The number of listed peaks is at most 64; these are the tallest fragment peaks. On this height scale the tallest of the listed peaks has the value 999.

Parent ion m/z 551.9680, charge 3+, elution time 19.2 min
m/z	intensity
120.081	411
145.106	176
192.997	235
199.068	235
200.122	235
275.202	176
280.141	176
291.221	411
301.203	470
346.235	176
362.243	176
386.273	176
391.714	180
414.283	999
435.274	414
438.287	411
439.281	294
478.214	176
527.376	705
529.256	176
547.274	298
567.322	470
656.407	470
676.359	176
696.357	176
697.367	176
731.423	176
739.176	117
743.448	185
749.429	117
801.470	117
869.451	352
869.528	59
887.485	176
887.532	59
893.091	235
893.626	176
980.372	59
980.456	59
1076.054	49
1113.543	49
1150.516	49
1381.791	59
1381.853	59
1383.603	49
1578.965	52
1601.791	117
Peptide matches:
- (itraq4)-GVLLESGSAEEFK(itraq4) (confidence 99%)
Molecular formula: C68[13C]6H120N16[15N]2O24
Monoisotopic mass: 1652.8865 Da
Share of listed intensity explained: 50%
Cleavages seen: 10 of 12
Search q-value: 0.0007
Source protein: monodehydroascorbate reductase (NADH) (COLO4_08367, A0A1R3KGC0)
Order not shown by the fragments: G1-V2, G7-S8
Ions assigned:
- 120.08: F immonium
- 291.22: y1
- 301.20: b2
- 414.28: b3
- 438.29: y2
- 527.38: b4
- 567.32: y3
- 656.41: b5
- 696.36: y4
- 743.45: b6
- 869.45: b8-H2O
- 887.49: b8
- 980.46: y8-H2O

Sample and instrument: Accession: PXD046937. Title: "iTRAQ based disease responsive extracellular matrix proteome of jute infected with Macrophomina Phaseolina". The biological material was derived from Corchorus olitorius. The sample: run type: fraction series; material: seedling extracellular matrix; extract: CaCl2-extracted cell wall proteins; itraq mix: uninfected control (114), Macrophomina phaseolina infected 24 h (115), 48 h (116), 96 h (117); fraction: SCX fraction 7. Protease: trypsin. Instrument for these spectra: TripleTOF 6600.